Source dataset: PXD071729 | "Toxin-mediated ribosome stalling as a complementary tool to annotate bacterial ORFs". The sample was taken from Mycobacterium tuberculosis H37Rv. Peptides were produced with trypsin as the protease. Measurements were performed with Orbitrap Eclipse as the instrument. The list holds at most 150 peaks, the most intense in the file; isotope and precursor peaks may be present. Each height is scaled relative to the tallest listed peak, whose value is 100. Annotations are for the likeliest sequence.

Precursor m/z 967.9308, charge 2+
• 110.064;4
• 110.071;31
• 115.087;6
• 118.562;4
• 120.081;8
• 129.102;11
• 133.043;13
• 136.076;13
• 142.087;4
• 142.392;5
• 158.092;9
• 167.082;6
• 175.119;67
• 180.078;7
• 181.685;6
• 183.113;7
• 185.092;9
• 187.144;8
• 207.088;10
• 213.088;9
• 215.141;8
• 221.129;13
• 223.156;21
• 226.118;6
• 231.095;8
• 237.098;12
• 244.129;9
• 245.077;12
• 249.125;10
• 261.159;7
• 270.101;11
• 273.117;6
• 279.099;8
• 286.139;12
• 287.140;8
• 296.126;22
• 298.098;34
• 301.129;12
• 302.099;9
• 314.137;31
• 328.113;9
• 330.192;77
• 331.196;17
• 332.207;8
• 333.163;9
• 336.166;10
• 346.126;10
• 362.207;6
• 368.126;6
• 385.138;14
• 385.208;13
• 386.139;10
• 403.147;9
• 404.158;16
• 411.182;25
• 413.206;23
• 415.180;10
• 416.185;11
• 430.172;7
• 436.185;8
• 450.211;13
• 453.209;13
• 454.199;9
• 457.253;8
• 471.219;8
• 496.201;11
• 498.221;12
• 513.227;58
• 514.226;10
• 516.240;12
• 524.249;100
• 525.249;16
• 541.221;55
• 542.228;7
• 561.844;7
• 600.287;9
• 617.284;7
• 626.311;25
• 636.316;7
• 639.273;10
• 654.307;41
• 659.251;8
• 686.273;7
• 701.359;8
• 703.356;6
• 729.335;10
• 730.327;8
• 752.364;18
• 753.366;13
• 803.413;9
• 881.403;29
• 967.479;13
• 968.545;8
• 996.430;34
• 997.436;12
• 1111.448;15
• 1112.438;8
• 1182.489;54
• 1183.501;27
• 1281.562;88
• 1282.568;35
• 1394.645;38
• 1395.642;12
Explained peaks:
175.119 → y1
453.209 → y3
524.249 → y4
639.273 → y5
752.364 → y6
881.403 → y7
996.430 → y8
1111.448 → y9
1182.489 → y10
1281.562 → y11
1394.645 → y12
244.129 → b3
404.158 → b4
541.221 → b5
654.307 → b6
158.092 → y1-NH3
273.117 → y2-NH3
436.185 → y3-NH3
226.118 → b3-H2O
513.227 → a5
626.311 → a6
245.077 → int. DE
270.101 → int. C(+57.02)H-CO
279.099 → int. YD
286.139 → int. VAD
298.098 → int. C(+57.02)H
302.099 → int. ADD
411.182 → int. C(+57.02)HI
110.071 → imm H
133.043 → imm C(cam)
136.076 → imm Y
514.226 → a5 isotope
525.249 → y4 isotope
542.228 → b5 isotope
753.366 → y6 isotope
997.436 → y8 isotope
1183.501 → y10 isotope
1282.568 → y11 isotope
1395.642 → y12 isotope
First choice: SGVC(+57.02)HIVADDELDAYDR
Probability: 99%
Mods: carbamidomethylation on C4 | Precursor error: -0.3 ppm | Intensity explained: 59% | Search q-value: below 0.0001 | Protein: Biotin-dependent acetyl-/propionyl-coenzyme A carboxylase beta6 subunit (accD6, P9WQH5) | Residues: 188-204 | Organism: Mycobacterium tuberculosis | Stretches of unproven order: S1-V3, Y15-D16